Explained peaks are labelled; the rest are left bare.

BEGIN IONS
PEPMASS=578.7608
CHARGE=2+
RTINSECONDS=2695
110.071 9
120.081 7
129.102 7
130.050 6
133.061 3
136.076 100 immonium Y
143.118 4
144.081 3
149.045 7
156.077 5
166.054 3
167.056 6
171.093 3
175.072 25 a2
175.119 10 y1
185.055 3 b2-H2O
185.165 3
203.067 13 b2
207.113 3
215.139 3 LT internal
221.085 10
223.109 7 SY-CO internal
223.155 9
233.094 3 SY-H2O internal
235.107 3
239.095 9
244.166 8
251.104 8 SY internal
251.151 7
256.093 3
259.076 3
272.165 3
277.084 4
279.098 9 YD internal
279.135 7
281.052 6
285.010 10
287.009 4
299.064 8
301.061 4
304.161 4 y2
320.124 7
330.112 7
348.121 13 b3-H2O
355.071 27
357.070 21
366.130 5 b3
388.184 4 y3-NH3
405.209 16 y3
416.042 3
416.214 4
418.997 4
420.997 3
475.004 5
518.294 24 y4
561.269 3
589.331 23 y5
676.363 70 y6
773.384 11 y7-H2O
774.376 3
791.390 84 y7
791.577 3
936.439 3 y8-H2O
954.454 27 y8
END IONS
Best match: DSYDSALTER
How sure: confident
Could also be: none close
Elemental formula: C47H73N13O21
Monoisotopic mass: 1155.5044 Da
Protein: Long-chain-fatty-acid--CoA ligase 5 isoform X1 (acsl5, A0AC58GVC4)
Position in protein: 213-222
Taxon: Danio rerio

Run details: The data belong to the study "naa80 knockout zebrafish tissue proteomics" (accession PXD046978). Source species: Danio rerio. Recorded for this sample: material: gut; genotype: wild type. Enzymatic digestion was performed using trypsin. Instrument: Orbitrap Exploris 480, HCD.